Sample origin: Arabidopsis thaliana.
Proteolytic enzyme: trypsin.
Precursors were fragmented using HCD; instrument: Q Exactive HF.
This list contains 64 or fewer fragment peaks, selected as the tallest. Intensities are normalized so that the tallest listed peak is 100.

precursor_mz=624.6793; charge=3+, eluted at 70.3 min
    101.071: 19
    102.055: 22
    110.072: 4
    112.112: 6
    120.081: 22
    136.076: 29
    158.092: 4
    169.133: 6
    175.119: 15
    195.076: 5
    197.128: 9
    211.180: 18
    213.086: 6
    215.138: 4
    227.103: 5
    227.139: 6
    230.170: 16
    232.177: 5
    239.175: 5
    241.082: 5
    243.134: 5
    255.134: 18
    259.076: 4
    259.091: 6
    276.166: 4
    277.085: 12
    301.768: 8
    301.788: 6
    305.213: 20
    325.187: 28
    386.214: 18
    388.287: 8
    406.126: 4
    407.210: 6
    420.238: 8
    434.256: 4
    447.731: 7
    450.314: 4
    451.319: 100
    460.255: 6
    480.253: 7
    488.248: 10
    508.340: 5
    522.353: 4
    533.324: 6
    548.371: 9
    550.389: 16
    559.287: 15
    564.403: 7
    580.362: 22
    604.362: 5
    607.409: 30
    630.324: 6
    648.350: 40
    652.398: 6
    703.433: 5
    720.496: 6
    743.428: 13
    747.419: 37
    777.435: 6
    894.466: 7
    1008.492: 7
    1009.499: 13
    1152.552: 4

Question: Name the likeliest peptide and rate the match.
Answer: (+304.21)-DLDVM(+15.99)EELGVK(+304.21)
How sure: 99%

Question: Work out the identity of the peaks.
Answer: {"y1+": 451.319, "y2+": 550.389, "y3+": 607.409, "y4+": 720.496, "b1+": 420.238, "b2+": 533.324, "b3+": 648.350, "b4+": 747.419, "b5+": 894.466, "b7+": 1152.552, "internal-M(+15.99)EE": 406.126, "E immonium": 102.055, "whole tag": 305.213}

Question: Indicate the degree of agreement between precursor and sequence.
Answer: That is an error of -2.5 ppm, since the calculated m/z is 624.6808.

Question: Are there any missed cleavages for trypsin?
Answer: None.